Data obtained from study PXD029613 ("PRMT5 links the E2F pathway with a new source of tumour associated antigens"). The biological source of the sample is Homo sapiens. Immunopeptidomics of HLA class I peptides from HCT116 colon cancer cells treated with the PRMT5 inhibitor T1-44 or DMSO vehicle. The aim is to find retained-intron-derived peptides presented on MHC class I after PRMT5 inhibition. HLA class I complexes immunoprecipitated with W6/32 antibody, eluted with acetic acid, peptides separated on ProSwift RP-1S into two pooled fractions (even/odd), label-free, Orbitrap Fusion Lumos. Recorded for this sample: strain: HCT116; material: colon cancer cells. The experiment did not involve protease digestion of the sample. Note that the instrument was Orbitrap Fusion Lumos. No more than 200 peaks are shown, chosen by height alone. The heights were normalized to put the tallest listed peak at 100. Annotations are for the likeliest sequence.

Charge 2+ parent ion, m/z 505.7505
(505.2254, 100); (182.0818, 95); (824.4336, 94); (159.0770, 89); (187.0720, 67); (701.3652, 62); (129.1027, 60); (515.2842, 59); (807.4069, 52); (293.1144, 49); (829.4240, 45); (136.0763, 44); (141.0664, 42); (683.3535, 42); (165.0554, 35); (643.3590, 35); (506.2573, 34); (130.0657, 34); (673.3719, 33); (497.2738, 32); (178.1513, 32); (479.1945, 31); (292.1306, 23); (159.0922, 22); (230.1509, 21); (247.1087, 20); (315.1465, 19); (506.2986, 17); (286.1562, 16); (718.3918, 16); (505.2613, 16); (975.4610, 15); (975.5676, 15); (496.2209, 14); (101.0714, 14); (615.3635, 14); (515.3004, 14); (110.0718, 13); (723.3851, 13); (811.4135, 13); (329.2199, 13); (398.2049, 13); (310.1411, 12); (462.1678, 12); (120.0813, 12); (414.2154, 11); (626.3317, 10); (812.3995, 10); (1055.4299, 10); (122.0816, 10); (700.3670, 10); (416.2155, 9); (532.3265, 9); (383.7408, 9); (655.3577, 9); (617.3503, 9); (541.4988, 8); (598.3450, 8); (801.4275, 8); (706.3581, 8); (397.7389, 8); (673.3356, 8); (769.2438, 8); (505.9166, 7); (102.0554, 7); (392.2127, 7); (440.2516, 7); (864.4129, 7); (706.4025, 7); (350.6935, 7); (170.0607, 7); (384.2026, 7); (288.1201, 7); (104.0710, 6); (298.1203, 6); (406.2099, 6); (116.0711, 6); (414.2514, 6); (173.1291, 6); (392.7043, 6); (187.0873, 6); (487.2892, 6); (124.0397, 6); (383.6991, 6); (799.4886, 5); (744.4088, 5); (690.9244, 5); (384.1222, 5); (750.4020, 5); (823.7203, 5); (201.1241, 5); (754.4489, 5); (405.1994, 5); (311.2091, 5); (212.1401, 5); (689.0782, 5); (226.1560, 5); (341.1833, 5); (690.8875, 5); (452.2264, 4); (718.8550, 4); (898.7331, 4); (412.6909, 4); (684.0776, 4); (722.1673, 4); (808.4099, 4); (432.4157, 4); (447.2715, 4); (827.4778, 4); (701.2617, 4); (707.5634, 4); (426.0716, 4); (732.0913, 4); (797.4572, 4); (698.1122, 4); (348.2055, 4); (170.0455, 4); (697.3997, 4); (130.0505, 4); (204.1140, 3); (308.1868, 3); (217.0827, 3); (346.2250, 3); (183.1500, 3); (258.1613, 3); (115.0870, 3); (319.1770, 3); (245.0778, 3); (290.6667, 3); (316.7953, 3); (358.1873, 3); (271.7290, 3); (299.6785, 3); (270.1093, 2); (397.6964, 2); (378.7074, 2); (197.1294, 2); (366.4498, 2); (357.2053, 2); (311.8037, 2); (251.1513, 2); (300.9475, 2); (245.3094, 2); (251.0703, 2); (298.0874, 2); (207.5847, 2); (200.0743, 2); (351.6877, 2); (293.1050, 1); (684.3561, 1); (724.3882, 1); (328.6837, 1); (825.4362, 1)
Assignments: y1 = 182.0818 | y2 = 310.1411 | y3 = 496.2209 | y5 = 723.3851 | y6 = 824.4336 | b2 = 187.0720 | b3 = 288.1201 | b4 = 416.2155 | b5 = 515.2842 | b6 = 701.3652 | b7 = 829.4240 | y2-H2O = 292.1306 | y2-NH3 = 293.1144 | y3-NH3 = 479.1945 | y5-NH3 = 706.3581 | y6-NH3 = 807.4069 | b3-H2O = 270.1093 | b4-H2O = 398.2049 | b5-H2O = 497.2738 | b6-H2O = 683.3535 | b7-H2O = 811.4135 | b7-NH3 = 812.3995 | b7-H2O(2+) = 406.2099 | a2 = 159.0770 | a5 = 487.2892 | a6 = 673.3719 | a7 = 801.4275 | int. TK-H2O = 212.1401 | int. TK = 230.1509 | int. VW-CO = 258.1613 | int. VW = 286.1562 | int. TKV-H2O = 311.2091 | int. WQ = 315.1465 | int. TKV = 329.2199 | int. VWQ = 414.2154 | int. KVW = 414.2514 | int. TKVW = 515.3004 | immonium Q = 101.0714 | immonium E = 102.0554 | immonium Y = 136.0763 | immonium W = 159.0922 | b6-H2O+i = 684.3561 | y5+i = 724.3882 | y6-NH3+i = 808.4099 | y6+i = 825.4362
Candidate sequences:
- GETKVWQY | 99%
Modified residues: none | Explained intensity: 54% | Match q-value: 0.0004 | From protein: Nucleolar GTP-binding protein 2 (GNL2, Q13823) | Observed mass: 1009.486 Da | Order not shown by the fragments: G1-E2